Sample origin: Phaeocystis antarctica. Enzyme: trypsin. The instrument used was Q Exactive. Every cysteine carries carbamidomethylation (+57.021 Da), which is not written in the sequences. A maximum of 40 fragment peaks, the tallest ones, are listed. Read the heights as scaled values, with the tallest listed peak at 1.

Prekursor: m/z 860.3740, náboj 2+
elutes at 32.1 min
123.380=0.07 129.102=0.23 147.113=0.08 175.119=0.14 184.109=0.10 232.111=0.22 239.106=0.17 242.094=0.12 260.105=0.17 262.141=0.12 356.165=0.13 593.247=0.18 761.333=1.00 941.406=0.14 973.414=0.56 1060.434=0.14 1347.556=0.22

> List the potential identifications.
QMLGETSPDPASDEDK, probability 0.99

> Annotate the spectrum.
y1 at 147.113, y2 at 262.141, y5 at 593.247, y7 at 761.333, y9 at 973.414, y13 at 1347.556, b2 at 260.105, y1-H2O at 129.102, b2-H2O at 242.094, b3-NH3 at 356.165, b9-H2O at 941.406, a2 at 232.111

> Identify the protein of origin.
DUF305 domain-containing protein (PANT1444_LOCUS6710, A0A7S0EDW2), residues 79 to 94.

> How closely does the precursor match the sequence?
Error +1.7 ppm vs. calculated m/z 860.3725.

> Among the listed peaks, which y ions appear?
y1, y2, y5, y7, y9 and y13.

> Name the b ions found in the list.
b2.